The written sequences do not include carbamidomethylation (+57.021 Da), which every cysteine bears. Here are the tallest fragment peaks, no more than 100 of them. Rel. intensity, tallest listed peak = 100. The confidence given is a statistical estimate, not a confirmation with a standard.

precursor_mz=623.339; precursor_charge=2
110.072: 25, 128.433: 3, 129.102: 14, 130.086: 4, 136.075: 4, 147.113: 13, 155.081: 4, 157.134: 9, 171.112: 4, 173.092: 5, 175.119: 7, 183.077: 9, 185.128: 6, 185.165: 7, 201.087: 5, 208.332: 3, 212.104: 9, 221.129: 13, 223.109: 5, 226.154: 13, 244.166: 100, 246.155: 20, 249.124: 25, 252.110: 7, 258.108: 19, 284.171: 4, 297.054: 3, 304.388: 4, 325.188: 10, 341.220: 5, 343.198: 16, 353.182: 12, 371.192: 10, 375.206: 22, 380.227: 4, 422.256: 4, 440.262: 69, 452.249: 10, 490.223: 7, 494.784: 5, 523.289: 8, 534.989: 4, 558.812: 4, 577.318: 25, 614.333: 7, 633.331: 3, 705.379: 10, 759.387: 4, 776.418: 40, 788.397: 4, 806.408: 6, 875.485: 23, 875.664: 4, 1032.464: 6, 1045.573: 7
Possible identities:
#1 EAGLVAQHPPAR	99%
Modifications: none | Theoretical neutral mass: 1244.6626 Da | Share of listed intensity explained: 53% | Bond coverage: 10 of 11 | Measured neutral mass: 1244.663 Da
What each peak is: [(440.262, "y4"), (776.418, "y7"), (110.072, "immonium H"), (577.318, "y5"), (875.485, "y8"), (246.155, "y2"), (258.108, "b3"), (343.198, "a4"), (353.182, "b4-H2O"), (705.379, "y6"), (371.192, "b4"), (452.249, "b5-H2O"), (183.077, "b2-H2O"), (523.289, "y10^2+"), (175.119, "y1"), (614.333, "precursor-H2O^2+"), (1045.573, "y10"), (806.408, "b8"), (173.092, "a2"), (341.220, "int AGLV"), (201.087, "b2"), (494.784, "y9^2+"), (558.812, "y11^2+"), (788.397, "b8-H2O"), (171.112, "int GL"), (759.387, "y7-NH3")]

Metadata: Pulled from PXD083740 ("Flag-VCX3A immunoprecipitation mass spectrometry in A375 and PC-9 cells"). This sample is of Homo sapiens origin. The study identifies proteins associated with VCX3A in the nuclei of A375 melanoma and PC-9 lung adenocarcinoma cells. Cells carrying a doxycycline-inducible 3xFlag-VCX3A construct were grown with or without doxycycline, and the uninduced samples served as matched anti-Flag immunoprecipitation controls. Sample conditions: material: nuclear extract; genotype: doxycycline-inducible 3xFlag-VCX3A; extract: anti-Flag immunoprecipitate. Protease for the digest: trypsin. Acquired on Q Exactive HF with HCD.